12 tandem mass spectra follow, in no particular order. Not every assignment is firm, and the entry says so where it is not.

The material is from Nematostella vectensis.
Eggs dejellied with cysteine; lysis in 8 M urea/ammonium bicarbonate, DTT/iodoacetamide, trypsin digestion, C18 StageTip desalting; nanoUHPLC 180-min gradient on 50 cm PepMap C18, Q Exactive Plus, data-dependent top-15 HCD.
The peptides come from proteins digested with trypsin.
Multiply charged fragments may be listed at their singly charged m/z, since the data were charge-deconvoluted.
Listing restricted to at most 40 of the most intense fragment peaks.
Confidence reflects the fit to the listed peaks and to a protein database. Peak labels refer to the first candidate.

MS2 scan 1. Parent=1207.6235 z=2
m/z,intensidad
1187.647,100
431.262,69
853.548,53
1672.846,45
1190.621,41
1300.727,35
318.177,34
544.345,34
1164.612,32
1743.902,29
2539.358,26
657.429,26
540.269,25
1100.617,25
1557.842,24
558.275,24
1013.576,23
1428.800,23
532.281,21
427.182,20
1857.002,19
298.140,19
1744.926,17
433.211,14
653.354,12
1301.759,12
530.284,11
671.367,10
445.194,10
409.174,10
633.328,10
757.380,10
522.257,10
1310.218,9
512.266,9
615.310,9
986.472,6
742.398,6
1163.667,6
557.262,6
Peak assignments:
* 318.177 = y3 +GNK
* 431.262 = y4 +L
* 544.345 = y5 +I
* 657.429 = y6 +L
* 853.548 = y8 +PV
* 1013.576 = y9 +C(cam)
* 1100.617 = y10 +S
* 1187.647 = y11 +S
* 1300.727 = y12 +L
* 1428.800 = y13 +Q
* 1557.842 = y14 +E
* 1672.846 = y15 +D
* 1743.902 = y16 +A
* 1857.002 = y17 +L
* 445.194 = b4
* 558.275 = b5 +L
* 671.367 = b6 +L
* 742.398 = b7 +A
* 986.472 = b9 +DE
* 427.182 = b4-H2O
* 540.269 = b5-H2O
* 653.354 = b6-H2O
* 530.284 = a5
Peptide call: ELDSLLADEQLSSC(cam)PVLILGNK
Confidence: almost certain, 99%
Alternatives: -

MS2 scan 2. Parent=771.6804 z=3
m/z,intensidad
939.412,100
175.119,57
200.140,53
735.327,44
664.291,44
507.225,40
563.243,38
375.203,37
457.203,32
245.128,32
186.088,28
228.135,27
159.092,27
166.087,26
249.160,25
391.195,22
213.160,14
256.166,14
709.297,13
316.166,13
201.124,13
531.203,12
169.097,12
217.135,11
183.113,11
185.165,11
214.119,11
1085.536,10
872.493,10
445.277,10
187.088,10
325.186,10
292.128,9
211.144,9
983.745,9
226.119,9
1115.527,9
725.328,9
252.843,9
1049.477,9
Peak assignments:
* 175.119 = y1 +R
* 391.195 = y3 +TD
* 563.243 = y5 +GD
* 664.291 = y6 +T
* 735.327 = y7 +A
* 939.412 = y9 +GF
* 228.135 = b2 +NL
* 375.203 = b3 +F
* 200.140 = a2
* 186.088 = int QG
* 217.135 = int FP-CO
* 245.128 = int FP
* 292.128 = int YQ
* 507.225 = int PFFD
* 709.297 = int PFFDMA
Peptide call: NLFPFFDMAYQGFATGDTDR
Confidence: highly likely, 90%
Alternatives: -

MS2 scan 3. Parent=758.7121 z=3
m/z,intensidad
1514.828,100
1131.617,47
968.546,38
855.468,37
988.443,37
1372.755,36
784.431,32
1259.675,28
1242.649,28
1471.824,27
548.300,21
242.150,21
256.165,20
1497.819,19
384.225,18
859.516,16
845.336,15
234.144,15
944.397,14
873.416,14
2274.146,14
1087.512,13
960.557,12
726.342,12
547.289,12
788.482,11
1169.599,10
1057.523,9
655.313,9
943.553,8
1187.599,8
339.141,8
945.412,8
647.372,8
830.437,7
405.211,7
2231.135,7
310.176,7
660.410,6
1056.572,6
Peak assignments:
* 310.176 = y2 +YK
* 655.313 = y5 +MDV
* 726.342 = y6 +A
* 873.416 = y7 +F
* 988.443 = y8 +D
* 1087.512 = y9 +V
* 1056.572 = b10
* 1187.599 = b11 +M
* 1169.599 = b11-H2O
Peptide call: GKLDLLSNTNMVDFAMDVYK
Confidence: highly likely, 90%
Alternatives: -

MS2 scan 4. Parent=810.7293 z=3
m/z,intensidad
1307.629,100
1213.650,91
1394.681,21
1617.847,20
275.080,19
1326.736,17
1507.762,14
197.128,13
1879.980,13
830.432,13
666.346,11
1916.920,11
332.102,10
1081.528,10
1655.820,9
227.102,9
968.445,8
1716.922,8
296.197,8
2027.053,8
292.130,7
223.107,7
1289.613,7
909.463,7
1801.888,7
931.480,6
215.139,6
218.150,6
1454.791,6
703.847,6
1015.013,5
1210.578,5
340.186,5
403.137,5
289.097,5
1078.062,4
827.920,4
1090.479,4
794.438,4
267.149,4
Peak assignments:
* 666.346 = y6
* 794.438 = y7 +K
* 909.463 = y8 +D
* 1394.681 = y13
* 1507.762 = y14 +I
* 827.920 = y15(2+) +F
* 1801.888 = y16 +F
* 1916.920 = y17 +D
Peptide call: GVEDLDFFIGDEAIDKPSYATK
Confidence: highly likely, 90%
Alternatives: -

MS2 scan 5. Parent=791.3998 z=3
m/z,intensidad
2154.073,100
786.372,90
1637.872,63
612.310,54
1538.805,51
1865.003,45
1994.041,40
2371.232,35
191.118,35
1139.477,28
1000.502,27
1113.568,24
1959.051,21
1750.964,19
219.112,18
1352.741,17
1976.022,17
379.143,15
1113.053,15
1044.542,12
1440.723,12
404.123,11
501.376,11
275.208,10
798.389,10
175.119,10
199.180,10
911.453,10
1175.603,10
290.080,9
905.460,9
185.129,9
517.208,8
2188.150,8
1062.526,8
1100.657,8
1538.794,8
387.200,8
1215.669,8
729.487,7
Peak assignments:
* 275.208 = y2 +KK
* 501.376 = y4 +IL
* 729.487 = y6 +ID
* 1100.657 = y9 +EEI
* 1352.741 = y11 +HD
* 1538.805 = y13 +GE
* 1637.872 = y14 +V
* 1750.964 = y15 +I
* 1865.003 = y16 +N
* 1994.041 = y17 +E
* 2154.073 = y18 +C(cam)
* 1113.053 = y19(2+) +A
* 219.112 = b2 +FA
* 379.143 = b3 +C(cam)
* 1976.022 = y17-H2O
* 191.118 = a2
* 290.080 = int C(cam)E
* 404.123 = int C(cam)EN
* 517.208 = int C(cam)ENI
Peptide call: FAC(cam)ENIVGEHDEEIIDILKK
Confidence: almost certain, 99%
Alternatives: -

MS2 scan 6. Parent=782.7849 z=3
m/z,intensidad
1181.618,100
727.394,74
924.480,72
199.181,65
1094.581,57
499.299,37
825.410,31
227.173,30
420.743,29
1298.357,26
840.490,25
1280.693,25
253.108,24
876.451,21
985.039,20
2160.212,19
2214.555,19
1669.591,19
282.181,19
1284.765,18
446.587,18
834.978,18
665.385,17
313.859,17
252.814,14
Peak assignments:
* 665.385 = y5
* 825.410 = y6 +C(cam)
* 924.480 = y7 +V
* 1094.581 = y9 +GL
* 1181.618 = y10 +S
* 1280.693 = y11 +V
* 227.173 = b2 +II
* 199.181 = a2
* 282.181 = int IPA
Peptide call: IIPAIATTTAIVSGLVC(cam)LELYK
Confidence: highly likely, 90%
Alternatives: -

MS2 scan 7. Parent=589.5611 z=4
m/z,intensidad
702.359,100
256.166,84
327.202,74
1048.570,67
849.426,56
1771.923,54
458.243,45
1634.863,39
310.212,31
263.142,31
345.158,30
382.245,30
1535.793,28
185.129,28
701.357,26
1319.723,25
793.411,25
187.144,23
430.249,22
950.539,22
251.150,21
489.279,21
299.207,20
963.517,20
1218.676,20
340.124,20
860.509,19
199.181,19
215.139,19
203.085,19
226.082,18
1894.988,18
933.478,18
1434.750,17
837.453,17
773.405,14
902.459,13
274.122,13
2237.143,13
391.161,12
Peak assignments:
* 187.144 = y3(2+) +LIK
* 860.509 = y7
* 1048.570 = y9 +GM
* 1218.676 = y11 +GI
* 1319.723 = y12 +T
* 1434.750 = y13 +D
* 1535.793 = y14 +T
* 1634.863 = y15 +V
* 1771.923 = y16 +H
* 226.082 = b2-H2O
* 340.124 = b3-H2O
Peptide call: ENNILHVTDTGIGMTKEELIK
Confidence: highly likely, 90%
Alternatives: -

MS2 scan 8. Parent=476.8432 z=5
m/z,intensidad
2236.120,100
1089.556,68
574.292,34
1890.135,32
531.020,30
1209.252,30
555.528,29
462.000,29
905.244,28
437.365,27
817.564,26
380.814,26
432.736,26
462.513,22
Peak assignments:
* 574.292 = y5
* 1089.556 = b10
Peptide call: LAELEEFISGPNHAQIGQVGDR
Confidence: about even, 60%
Alternatives: something else - about even, 40%

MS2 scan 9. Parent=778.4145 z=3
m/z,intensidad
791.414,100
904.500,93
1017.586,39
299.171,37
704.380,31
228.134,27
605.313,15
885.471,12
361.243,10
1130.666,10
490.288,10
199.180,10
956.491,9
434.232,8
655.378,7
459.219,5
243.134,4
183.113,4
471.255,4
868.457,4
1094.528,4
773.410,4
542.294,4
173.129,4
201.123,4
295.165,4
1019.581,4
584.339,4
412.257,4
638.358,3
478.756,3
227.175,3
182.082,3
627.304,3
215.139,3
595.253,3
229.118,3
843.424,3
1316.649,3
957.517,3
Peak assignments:
* 361.243 = y3 +TIK
* 490.288 = y4 +E
* 605.313 = y5 +D
* 704.380 = y6 +V
* 791.414 = y7 +S
* 904.500 = y8 +L
* 1017.586 = y9 +I
* 1130.666 = y10 +L
* 228.134 = b2 +IN
* 299.171 = b3 +A
* 412.257 = b4 +I
* 584.339 = b6 +TA
* 655.378 = b7 +A
* 885.471 = b9 +TE
* 956.491 = b10 +A
* 1316.649 = b13 +SC(cam)L
* 773.410 = y7-H2O
* 638.358 = b7-NH3
* 173.129 = int LS-CO
* 183.113 = int LS-H2O
* 199.180 = int LI-CO
* 201.123 = int LS
* 215.139 = int IT
* 227.175 = int LI
Peptide call: INAITAATEASC(cam)LILSVDETIK
Confidence: almost certain, 99%
Alternatives: -

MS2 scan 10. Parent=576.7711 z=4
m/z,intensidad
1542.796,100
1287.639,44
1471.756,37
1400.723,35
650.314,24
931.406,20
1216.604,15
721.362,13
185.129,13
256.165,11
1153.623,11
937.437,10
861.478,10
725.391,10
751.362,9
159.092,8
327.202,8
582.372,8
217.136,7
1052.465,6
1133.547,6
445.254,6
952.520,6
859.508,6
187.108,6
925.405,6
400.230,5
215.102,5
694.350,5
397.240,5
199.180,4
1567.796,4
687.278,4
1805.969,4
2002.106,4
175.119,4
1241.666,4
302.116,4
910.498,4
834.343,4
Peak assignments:
* 687.278 = y5
* 834.343 = y6 +F
* 931.406 = y7 +P
* 400.230 = b3 +RKD
* 725.391 = b6 +PLD
* 952.520 = b8 +VQ
* 937.437 = b15-H2O(2+)
Peptide call: RKDPLDVQFNC(cam)PFC(cam)NHEK
Confidence: highly likely, 90%
Alternatives: -

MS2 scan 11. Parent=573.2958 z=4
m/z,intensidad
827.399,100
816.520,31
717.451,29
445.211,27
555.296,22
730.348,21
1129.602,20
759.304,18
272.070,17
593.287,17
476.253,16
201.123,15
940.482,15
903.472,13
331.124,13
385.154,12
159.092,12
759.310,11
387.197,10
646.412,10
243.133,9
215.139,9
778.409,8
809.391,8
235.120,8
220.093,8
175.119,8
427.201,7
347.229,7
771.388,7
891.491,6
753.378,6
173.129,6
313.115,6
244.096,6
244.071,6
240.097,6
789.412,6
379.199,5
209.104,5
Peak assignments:
* 175.119 = y1 +R
* 593.287 = y5
* 730.348 = y6 +H
* 827.399 = y7 +P
* 940.482 = y8 +I
* 387.197 = y3-H2O
* 809.391 = y7-H2O
* 272.070 = b2-H2O
* 385.154 = b3-H2O
Peptide call: EC(cam)LLAHQAQSLVIPHSTTER
Confidence: highly likely, 90%
Alternatives: -

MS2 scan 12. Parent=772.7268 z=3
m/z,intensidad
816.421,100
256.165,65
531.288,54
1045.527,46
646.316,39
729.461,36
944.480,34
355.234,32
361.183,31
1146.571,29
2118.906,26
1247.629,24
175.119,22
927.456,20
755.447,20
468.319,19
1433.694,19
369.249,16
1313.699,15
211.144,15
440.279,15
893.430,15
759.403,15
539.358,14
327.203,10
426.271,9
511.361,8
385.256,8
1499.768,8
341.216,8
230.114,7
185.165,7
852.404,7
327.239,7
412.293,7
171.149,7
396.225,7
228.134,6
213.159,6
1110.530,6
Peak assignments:
* 175.119 = y1 +R
* 361.183 = y3 +GE
* 531.288 = y5 +GL
* 646.316 = y6 +D
* 759.403 = y7 +L
* 816.421 = y8 +G
* 944.480 = y9 +Q
* 1045.527 = y10 +T
* 1146.571 = y11 +T
* 1247.629 = y12 +T
* 1433.694 = y14 +GE
* 256.165 = b3 +GVV
* 355.234 = b4 +V
* 468.319 = b5 +L
* 539.358 = b6 +A
* 927.456 = y9-NH3
* 327.239 = a4
* 511.361 = a6
* 185.165 = int VL-CO
* 213.159 = int VL
* 228.134 = int GLG
* 230.114 = int TQ
* 341.216 = int VLAG
Peptide call: GVVVLAGTDAGETTTQGLDGLGER
Confidence: almost certain, 99%
Alternatives: -